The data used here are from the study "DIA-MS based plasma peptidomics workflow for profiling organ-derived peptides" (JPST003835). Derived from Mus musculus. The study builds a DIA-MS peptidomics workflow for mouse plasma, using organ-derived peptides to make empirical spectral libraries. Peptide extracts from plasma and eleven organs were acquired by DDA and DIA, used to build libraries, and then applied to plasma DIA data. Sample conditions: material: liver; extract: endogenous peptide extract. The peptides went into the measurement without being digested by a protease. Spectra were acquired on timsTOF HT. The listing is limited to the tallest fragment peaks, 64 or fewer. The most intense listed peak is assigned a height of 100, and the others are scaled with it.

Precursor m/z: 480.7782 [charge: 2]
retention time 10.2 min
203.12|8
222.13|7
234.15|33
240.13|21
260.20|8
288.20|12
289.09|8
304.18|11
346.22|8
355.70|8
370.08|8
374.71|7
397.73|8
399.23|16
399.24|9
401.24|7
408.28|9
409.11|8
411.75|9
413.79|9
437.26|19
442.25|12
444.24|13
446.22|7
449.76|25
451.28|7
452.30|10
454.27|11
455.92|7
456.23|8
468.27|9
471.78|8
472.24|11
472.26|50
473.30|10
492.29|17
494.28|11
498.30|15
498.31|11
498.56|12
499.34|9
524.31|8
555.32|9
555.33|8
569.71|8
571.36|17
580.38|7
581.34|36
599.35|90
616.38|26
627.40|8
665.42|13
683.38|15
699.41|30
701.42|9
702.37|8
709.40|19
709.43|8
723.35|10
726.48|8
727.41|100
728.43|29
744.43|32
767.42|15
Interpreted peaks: 234.15 [y2], 399.23 [b3], 446.22 [y4-NH3], 471.78 [p-H2O++], 472.26 [p-NH3++], 498.30 [b4], 571.36 [a5], 581.34 [b5-H2O], 599.35 [b5], 699.41 [a6], 709.40 [b6-H2O], 727.41 [b6]
Shortlist:
1. (ac)-SIRVTQKS, 0.95
PTMs: acetylation on the N-terminus
Chemical formula: C40H73N13O14
Monoisotopic mass: 959.5400 Da
Mass error: +1.9 ppm
Cleavages seen: 4 of 7
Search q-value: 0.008
Neutral mass: 959.542 Da
Stretches of unproven order: S1-R3, K7-S8